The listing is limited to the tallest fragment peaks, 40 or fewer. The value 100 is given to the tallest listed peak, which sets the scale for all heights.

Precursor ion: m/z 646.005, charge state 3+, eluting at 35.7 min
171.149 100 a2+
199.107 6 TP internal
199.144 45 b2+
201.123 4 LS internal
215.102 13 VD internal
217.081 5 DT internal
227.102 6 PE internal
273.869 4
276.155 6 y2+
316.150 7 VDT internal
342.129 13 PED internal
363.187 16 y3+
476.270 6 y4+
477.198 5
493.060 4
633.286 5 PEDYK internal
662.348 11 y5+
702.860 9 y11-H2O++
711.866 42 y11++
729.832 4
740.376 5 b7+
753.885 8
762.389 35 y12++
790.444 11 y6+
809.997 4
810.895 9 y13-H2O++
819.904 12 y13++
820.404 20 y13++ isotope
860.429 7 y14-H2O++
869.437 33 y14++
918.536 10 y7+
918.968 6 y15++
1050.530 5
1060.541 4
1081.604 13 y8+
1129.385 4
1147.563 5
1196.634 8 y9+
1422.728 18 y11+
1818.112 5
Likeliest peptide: VVVDTPEDYKKWLSEK
How sure: 99%
Modifications: none; Elemental formula: C89H138N20O28; Intensity explained: 90%; Bonds covered: 13 of 15; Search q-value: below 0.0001; Protein: cytochrome-c oxidase (Fjoh_1640, A5FJE3); Protein's organism: Flavobacterium johnsoniae; Order not fixed by the main ion series: P6-E7, E15-K16

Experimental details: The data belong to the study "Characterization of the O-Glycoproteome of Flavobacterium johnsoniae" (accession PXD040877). Biological source: Flavobacterium johnsoniae UW101. Recorded for this sample: strain: UW101; extract: SDS-PAGE gel bands, trypsin digest. Peptides were generated by digestion with trypsin. The mass spectrometer used for acquisition was Orbitrap Fusion Lumos.